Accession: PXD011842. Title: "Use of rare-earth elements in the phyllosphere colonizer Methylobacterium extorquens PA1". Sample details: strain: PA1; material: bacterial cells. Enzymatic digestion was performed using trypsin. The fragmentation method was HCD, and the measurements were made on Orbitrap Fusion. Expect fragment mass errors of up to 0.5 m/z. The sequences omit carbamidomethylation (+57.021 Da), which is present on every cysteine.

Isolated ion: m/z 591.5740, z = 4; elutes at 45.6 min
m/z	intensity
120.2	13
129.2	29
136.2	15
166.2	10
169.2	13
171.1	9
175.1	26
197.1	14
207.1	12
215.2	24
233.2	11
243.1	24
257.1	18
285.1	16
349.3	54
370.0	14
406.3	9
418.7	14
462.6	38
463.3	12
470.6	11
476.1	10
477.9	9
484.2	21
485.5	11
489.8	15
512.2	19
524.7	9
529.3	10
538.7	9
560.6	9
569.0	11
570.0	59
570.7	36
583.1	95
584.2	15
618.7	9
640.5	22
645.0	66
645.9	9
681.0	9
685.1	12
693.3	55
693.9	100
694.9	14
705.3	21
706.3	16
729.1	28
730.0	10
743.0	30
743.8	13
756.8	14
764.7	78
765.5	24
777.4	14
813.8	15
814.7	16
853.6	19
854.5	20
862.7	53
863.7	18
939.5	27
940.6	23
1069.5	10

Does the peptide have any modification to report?
Modifications to report: none.

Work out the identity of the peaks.
175.1 y1, 166.2 y2^2+, 645.0 y13^2+, 693.3 y14^2+, 462.6 y14^3+, 729.1 y15^2+, 764.7 y16^2+, 813.8 y17^2+, 862.7 y18^2+, 743.0 y23^3+, 285.1 b2, 512.2 b5, 640.5 b6, 418.7 b8^2+, 489.8 b10^2+, 257.1 a2 or b5^2+, 120.2 immonium F, 136.2 immonium Y

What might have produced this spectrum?
HFGGLKPVAAPPAVAGVYGGGERR
Confidence: very high, 99%

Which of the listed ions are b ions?
b2, b5, b6, b8 and b10.

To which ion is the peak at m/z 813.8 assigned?
The m/z 813.8 peak is y17^2+, meaning the last 17 residues (VAAPPAVAGVYGGGERR), charge 2+.

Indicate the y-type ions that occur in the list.
y1, y2, y13, y14, y15, y16, y17, y18 and y23.